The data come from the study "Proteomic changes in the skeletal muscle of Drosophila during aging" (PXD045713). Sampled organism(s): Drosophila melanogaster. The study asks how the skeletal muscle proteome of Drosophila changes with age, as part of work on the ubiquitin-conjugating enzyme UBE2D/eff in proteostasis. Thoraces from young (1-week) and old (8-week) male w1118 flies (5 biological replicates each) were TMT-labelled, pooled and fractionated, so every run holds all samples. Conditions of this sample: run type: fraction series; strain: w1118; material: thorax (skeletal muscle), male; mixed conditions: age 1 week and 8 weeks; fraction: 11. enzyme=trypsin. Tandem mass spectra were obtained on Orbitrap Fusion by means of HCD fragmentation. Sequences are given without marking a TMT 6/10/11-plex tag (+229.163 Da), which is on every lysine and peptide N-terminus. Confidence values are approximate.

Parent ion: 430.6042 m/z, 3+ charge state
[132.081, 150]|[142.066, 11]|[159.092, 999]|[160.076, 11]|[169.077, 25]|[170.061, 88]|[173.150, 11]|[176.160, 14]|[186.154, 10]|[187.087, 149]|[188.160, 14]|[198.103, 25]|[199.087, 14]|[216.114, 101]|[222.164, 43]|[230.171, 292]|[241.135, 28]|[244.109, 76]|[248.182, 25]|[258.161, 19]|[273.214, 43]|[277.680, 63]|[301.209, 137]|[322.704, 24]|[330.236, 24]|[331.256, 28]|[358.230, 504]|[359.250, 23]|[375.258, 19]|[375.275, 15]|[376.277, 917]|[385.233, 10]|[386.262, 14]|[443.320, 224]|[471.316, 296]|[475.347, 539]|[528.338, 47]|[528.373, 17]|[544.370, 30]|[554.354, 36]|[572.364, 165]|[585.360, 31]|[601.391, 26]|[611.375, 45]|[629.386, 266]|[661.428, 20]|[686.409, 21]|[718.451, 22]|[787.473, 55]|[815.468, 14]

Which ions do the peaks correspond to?
376.277 -> y1, 475.347 -> y2, 661.428 -> y3, 718.451 -> y4, 301.209 -> b1, 358.230 -> b2, 471.316 -> b3, 572.364 -> b4, 629.386 -> b5, 815.468 -> b6, 359.250 -> y1-17, 322.704 -> y3-17^2+, 554.354 -> b4-18, 611.375 -> b5-18, 273.214 -> a1, 330.236 -> a2, 443.320 -> a3, 544.370 -> a4, 601.391 -> a5, 787.473 -> a6, 216.114 -> internal-GW-28, 244.109 -> internal-GW, 159.092 -> immonium W, 230.171 -> tag ion

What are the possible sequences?
1. AGITGWVK - almost certain, 99%

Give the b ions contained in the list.
b1, b2, b3, b4, b5 and b6.

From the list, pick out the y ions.
y1, y2, y3 and y4.